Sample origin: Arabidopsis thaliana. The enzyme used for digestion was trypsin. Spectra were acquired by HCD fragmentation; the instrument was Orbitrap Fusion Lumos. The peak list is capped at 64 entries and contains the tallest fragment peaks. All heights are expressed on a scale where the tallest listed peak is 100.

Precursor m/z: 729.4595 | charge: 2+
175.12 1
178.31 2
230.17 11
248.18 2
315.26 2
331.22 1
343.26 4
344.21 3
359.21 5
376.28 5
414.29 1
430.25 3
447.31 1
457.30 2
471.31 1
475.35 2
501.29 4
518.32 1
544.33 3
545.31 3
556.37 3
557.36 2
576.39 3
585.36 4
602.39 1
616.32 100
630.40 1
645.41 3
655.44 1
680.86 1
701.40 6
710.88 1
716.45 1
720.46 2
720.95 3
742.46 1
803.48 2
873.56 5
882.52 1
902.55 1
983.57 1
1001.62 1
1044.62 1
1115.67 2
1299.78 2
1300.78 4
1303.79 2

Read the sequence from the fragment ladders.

A neutral mass of 1456.904 Da follows from the precursor at m/z 729.4595 with charge 2+.

For the y series, read from the C-terminus and start from water plus a proton (19.018):
y1 376.28: +357.26 = K(+229.16)
y2 475.35: +99.07 = V
y3 576.39: +101.04 = T
y(n) 873.56: +297.17 = residues left unassigned
y(n) 1044.62: +171.06 = a gap that could be G + N
y(n) 1115.67: +71.05 = A
Step from the final y ion to the whole peptide (MH+): 342.24 = L/I with the terminal +229.16

Take a proton (1.007) as the start and read the b series from the N-terminus:
b1 343.26: +342.25 = L/I with the terminal +229.16
b2 414.29: +71.03 = A
b3 471.31: +57.02 = G
b4 585.36: +114.05 = N
b(n) 882.52: +297.16 = residues left unassigned
b(n) 983.57: +101.05 = T
Delta mass, final b ion to full peptide (MH+ minus water): 456.33 = a gap that could be K(+229.16) + V

The steps fix [TMT6plex]-LAGN{297.16}TVK[TMT6plex], where a mass stands for residues that they leave open. I and L are not distinguished.

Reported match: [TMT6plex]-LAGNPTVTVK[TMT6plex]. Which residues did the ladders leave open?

297.16 = PTV (calculated 297.169)
Its calculated mass is 1456.902 Da, and the precursor gives 1456.904.

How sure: 0.99
Ion assignments:
230.17 → intact tag
376.28 → y1
873.56 → y6
585.36 → b4
343.26 → b1
720.95 → p-NH3++
576.39 → y3
557.36 → a4
1115.67 → y9
475.35 → y2
315.26 → a1
720.46 → p-H2O++
471.31 → b3
414.29 → b2
1044.62 → y8
882.52 → b7
983.57 → b8